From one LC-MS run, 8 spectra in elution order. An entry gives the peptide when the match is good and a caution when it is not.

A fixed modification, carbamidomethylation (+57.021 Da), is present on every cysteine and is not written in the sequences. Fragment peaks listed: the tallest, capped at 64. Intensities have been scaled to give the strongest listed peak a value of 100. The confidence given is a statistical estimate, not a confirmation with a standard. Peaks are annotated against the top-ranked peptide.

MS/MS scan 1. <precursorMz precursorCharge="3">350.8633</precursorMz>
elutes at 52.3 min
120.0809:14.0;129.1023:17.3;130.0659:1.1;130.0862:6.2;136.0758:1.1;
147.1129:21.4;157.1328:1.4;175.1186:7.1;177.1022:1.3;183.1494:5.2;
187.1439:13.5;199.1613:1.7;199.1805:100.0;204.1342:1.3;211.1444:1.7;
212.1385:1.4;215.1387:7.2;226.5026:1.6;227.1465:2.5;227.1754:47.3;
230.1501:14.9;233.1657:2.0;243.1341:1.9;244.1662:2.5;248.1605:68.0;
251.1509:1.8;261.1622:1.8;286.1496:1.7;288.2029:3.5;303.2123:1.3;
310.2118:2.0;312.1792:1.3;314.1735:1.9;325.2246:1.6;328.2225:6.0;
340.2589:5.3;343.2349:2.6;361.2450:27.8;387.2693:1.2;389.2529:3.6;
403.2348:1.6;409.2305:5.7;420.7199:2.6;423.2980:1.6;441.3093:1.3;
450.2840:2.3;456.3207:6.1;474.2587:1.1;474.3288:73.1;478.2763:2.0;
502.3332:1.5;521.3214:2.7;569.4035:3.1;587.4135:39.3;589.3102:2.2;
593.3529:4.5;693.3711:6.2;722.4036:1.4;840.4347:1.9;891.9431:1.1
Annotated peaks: 175.1186 y1; 303.2123 y2; 450.2840 y3; 521.3214 y4; 261.1622 y4++; 693.3711 y6; 840.4347 y7; 420.7199 y7++; 211.1444 b2; 183.1494 a2; 120.0809 immonium F
Proposed peptide: PIFGDAFKR (confidence 0.75); else other (confidence 0.25)

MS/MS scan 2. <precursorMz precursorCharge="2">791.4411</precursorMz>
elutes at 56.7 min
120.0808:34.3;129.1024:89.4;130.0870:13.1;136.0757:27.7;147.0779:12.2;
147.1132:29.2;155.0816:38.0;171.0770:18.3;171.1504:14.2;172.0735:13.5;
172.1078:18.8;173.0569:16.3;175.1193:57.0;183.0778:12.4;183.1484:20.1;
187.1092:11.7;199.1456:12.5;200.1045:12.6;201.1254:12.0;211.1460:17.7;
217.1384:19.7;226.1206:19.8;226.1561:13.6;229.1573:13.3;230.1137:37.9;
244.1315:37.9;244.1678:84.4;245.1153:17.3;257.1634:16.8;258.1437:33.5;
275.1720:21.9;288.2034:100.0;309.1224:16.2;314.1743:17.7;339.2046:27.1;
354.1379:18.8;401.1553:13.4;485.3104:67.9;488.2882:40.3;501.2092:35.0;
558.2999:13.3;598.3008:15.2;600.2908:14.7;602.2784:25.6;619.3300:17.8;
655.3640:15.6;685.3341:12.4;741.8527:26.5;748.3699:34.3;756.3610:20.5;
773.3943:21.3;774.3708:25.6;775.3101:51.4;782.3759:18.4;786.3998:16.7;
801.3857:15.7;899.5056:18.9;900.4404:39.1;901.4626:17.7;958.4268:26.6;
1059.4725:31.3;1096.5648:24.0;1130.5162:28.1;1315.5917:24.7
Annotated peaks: 147.1132 y1; 275.1720 y2; 485.3104 y4; 199.1456 b2; 655.3640 b6; 786.3998 b7; 900.4404 b8; 1096.5648 b10; 129.1024 y1-H2O; 130.0870 y1-NH3; 257.1634 y2-H2O; 258.1437 y2-NH3; 171.1504 a2; 120.0808 immonium F
Proposed peptide: VVATHFMNPVPIQK picked at isotope +1 (confidence 0.99)
Calculated mass: 1579.8545 Da | Intensity explained: 25%

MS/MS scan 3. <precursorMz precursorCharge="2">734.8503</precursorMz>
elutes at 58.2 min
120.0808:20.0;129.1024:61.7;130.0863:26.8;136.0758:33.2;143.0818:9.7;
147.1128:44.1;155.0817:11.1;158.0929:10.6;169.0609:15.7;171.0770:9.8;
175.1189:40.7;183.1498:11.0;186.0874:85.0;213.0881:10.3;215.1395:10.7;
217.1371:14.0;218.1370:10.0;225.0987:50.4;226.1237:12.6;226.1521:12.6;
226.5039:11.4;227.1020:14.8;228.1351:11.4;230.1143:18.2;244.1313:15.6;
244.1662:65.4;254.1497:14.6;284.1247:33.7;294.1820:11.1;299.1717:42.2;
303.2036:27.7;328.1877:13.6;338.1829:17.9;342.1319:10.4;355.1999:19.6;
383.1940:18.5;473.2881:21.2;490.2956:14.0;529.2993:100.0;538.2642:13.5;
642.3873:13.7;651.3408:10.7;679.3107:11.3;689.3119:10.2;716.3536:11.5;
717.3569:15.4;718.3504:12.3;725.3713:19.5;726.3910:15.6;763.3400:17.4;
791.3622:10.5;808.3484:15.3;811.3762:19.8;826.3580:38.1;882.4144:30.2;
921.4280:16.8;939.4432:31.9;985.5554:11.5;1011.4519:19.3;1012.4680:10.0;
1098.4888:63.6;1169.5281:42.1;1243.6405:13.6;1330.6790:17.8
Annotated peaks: 175.1189 y1; 338.1829 y2; 538.2642 y4; 651.3408 y5; 811.3762 y6; 882.4144 y7; 1011.4519 y8; 1098.4888 y9; 1169.5281 y10; 186.0874 b2; 299.1717 b3; 169.0609 b2-NH3; 158.0929 a2; 136.0758 immonium Y
Proposed peptide: ANLASEACIAEYR picked at isotope +1 (confidence 0.99)
Calculated mass: 1466.6824 Da | Intensity explained: 30%

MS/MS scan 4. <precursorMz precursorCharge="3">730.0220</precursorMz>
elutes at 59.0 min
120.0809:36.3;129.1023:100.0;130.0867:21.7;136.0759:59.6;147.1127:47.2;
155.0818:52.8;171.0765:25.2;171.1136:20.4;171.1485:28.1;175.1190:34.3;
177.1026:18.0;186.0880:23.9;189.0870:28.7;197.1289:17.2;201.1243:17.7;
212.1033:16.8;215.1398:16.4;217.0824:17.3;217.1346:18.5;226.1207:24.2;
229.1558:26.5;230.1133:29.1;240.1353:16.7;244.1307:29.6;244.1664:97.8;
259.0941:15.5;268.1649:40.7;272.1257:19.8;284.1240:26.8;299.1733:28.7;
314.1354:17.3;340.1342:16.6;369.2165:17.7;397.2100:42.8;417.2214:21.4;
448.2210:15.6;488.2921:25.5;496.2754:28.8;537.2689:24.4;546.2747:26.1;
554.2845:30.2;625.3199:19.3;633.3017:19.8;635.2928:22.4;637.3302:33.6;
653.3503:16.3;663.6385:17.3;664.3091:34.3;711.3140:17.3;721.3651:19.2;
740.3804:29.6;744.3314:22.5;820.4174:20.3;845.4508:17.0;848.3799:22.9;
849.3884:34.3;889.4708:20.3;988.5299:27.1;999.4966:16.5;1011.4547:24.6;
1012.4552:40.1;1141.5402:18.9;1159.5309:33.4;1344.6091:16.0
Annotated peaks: 175.1190 y1; 417.2214 y4; 554.2845 y5; 653.3503 y6; 740.3804 y7; 999.4966 y9; 1141.5402 y11; 664.3091 y13++; 744.3314 y14++; 663.6385 y19+++; 171.1485 a2; 136.0759 immonium Y
Proposed peptide: VVPGLYACGEAACVSVHGANR picked at isotope +1 (confidence 0.90)
Calculated mass: 2186.0361 Da | Intensity explained: 19%

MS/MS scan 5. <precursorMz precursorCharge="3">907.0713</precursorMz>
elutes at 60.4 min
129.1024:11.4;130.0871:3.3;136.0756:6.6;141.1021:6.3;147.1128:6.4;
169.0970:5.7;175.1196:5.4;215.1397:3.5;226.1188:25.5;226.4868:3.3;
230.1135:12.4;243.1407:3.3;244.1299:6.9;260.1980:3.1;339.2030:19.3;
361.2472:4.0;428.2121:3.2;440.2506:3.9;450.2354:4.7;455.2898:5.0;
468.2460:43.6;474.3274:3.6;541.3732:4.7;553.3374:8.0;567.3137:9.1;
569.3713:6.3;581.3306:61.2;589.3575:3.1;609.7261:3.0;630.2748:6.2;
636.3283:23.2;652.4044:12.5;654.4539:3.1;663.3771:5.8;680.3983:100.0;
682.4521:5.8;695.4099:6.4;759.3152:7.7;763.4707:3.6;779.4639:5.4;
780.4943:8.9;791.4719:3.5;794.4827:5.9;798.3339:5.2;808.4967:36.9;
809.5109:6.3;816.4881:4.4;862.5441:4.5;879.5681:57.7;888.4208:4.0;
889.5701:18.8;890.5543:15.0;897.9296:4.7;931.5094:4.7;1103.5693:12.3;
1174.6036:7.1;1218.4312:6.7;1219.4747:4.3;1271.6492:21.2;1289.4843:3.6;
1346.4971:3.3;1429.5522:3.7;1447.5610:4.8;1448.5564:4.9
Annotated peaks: 147.1128 y1; 260.1980 y2; 361.2472 y3; 474.3274 y4; 589.3575 y5; 816.4881 y8; 931.5094 y9; 1218.4312 b13; 1289.4843 b14; 129.1024 y1-H2O; 130.0871 y1-NH3
Proposed peptide: AEDEAEGGADDSAAAAPAGEDGGLDLTLK picked at isotope +3 (confidence 0.85); else other (confidence 0.15)
Calculated mass: 2715.1995 Da | Intensity explained: 8%

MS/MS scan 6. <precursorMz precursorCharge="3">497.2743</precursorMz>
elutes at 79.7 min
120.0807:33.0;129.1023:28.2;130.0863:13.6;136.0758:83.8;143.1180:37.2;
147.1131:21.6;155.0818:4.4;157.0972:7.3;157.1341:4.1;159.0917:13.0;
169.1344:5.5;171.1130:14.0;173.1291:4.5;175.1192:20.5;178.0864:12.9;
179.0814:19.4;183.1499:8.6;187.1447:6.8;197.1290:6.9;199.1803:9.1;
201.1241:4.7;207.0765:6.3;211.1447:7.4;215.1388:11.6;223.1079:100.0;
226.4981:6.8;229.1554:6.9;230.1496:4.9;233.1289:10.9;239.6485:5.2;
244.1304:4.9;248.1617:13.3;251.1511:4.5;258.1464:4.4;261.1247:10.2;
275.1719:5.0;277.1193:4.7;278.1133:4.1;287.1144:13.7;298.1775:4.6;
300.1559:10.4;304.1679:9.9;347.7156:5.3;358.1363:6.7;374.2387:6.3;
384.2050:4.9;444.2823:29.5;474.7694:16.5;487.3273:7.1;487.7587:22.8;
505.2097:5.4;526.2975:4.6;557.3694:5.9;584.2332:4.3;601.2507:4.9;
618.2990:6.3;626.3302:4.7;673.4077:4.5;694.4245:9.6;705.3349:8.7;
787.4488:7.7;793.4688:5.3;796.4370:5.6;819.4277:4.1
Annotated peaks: 147.1131 y1; 248.1617 y2; 444.2823 y4; 557.3694 y5; 694.4245 y6; 347.7156 y6++; 129.1023 y1-H2O; 130.0863 y1-NH3; 230.1496 y2-H2O; 526.2975 y9-H2O++; 223.1079 a2; 143.1180 internal-GI-CO; 169.1344 internal-PV-CO; 171.1130 internal-GI; 173.1291 internal-VT-CO; 183.1499 internal-LP-CO; 197.1290 internal-PV; 201.1241 internal-VT; 211.1447 internal-LP; 251.1511 internal-HL; 277.1193 internal-EF; 298.1775 internal-PVT; 300.1559 internal-GIE; 384.2050 internal-FVH; 120.0807 immonium F; 136.0758 immonium Y
Proposed peptide: SYGIEFVHLPVTK (confidence 0.90)
Calculated mass: 1488.7977 Da | Precursor error: +2.3 ppm | Intensity explained: 60% | Termini: one end was not made by the enzyme

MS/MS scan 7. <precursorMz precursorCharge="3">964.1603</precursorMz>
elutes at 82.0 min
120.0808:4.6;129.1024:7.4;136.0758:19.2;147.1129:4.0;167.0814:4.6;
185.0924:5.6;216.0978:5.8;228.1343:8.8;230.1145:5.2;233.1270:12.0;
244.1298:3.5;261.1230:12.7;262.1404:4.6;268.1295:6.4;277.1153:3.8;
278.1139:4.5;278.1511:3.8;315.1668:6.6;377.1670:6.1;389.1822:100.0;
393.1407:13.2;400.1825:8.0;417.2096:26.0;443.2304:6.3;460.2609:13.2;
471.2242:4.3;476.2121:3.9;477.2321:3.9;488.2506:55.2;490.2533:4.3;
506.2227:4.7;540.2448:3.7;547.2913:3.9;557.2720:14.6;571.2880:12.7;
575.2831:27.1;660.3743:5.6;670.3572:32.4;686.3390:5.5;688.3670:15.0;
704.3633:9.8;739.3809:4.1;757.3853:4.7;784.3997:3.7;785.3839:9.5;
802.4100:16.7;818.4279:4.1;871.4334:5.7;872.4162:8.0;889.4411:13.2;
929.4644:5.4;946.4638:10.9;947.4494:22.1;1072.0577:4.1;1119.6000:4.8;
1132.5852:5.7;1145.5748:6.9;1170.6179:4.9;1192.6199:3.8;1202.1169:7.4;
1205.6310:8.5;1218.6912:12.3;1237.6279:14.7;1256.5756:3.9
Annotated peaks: 147.1129 y1; 262.1404 y2; 377.1670 y3; 490.2533 y4; 818.4279 y7; 1132.5852 y10; 1192.6199 y21++; 278.1139 b2; 393.1407 b3; 506.2227 b4; 129.1024 y1-H2O; 244.1298 y2-H2O; 136.0758 immonium Y
Proposed peptide: YNDLLLEKEPTNQQASNLNTLIDDK picked at isotope +1 (confidence 0.90)
Calculated mass: 2888.4403 Da | Intensity explained: 12%

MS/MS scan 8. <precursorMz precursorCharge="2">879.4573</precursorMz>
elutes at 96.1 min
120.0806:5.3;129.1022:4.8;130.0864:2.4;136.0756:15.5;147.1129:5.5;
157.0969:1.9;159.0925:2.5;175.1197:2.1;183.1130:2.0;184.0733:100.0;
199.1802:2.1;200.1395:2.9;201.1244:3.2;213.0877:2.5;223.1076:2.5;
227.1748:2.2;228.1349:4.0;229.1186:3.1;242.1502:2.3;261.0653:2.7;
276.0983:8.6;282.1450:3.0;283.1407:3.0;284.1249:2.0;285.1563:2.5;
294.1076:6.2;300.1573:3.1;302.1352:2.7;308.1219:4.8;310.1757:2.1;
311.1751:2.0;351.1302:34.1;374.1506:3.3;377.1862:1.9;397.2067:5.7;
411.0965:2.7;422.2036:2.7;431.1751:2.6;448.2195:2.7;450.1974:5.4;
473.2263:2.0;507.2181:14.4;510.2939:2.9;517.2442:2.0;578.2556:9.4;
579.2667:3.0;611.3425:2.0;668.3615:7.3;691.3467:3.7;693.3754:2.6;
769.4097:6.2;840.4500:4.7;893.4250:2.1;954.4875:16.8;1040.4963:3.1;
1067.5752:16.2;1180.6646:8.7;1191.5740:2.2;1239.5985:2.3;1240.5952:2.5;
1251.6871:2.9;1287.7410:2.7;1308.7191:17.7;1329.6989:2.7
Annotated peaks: 147.1129 y1; 310.1757 y2; 397.2067 y3; 510.2939 y4; 611.3425 y5; 668.3615 y6; 769.4097 y7; 840.4500 y8; 954.4875 y9; 1067.5752 y10; 1180.6646 y11; 1251.6871 y12; 1308.7191 y13; 294.1076 b2; 351.1302 b3; 450.1974 b4; 507.2181 b5; 578.2556 b6; 691.3467 b7; 129.1022 y1-H2O; 130.0864 y1-NH3; 276.0983 b2-H2O; 422.2036 a4; 157.0969 internal-GV; 183.1130 internal-LS-H2O; 199.1802 internal-LI-CO; 200.1395 internal-IN-CO; 201.1244 internal-LS; 227.1748 internal-LI; 228.1349 internal-IN; 242.1502 internal-GAL; 285.1563 internal-GVGA; 136.0756 immonium Y
Proposed peptide: (carb)-SYGVGALINATGTLSYK (confidence 0.90)
Calculated mass: 1756.8996 Da | Precursor error: +0.3 ppm | Intensity explained: 56%

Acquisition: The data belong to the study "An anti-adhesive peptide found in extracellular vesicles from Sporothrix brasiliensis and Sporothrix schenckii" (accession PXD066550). This one is from Sporothrix sp. The peptides come from proteins digested with trypsin. The instrument in this experiment was Orbitrap Exploris 480; ions were fragmented by HCD.